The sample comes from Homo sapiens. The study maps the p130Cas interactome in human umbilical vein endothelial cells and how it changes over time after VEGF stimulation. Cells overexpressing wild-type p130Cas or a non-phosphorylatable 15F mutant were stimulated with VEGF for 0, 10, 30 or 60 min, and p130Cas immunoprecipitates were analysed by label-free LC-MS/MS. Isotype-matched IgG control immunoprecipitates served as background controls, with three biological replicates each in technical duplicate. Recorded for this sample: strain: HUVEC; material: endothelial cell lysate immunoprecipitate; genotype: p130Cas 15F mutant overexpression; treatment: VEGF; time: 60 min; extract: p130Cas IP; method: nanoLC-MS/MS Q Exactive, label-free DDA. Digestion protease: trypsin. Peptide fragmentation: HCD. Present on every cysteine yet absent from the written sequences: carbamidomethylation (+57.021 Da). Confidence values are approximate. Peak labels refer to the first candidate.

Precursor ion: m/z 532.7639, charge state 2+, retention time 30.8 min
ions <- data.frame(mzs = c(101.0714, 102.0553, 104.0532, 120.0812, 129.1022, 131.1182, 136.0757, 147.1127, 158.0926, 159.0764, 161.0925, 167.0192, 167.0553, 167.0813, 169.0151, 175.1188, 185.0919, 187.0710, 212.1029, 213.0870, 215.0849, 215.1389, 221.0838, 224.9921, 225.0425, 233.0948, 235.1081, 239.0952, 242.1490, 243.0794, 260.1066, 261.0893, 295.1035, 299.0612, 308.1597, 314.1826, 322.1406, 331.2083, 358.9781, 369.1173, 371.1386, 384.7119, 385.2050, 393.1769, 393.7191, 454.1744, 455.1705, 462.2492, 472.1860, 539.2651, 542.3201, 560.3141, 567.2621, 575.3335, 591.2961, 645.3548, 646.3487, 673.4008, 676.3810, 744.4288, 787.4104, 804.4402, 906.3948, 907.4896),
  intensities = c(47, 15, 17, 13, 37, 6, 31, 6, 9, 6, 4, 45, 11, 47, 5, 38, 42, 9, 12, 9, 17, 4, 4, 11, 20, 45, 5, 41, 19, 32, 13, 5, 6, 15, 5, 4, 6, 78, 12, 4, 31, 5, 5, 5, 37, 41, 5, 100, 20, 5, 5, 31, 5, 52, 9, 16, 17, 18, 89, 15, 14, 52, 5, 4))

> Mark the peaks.
175.12: y(1)
331.21: y(3)
462.25: y(4)
575.33: y(5)
676.38: y(6)
804.44: y(7)
261.09: b(2)
158.09: y(1)-NH3
314.18: y(3)-NH3
787.41: y(7)-NH3
393.72: y(7)-H2O^2+
243.08: b(2)-H2O
371.14: b(3)-H2O
472.19: b(4)-H2O
102.06: a(1)
233.09: a(2)
215.14: internal-TL
260.11: internal-MQ
101.07: imm Q
104.05: imm M

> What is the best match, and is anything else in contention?
EMQTLMGVR
Confidence in the match: secure
Not ruled out: none

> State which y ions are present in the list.
y1, y3, y4, y5, y6 and y7.

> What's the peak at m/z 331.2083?
The peak at m/z 331.2083 belongs to y(3), i.e. the last 3 residues (GVR), charge 1+.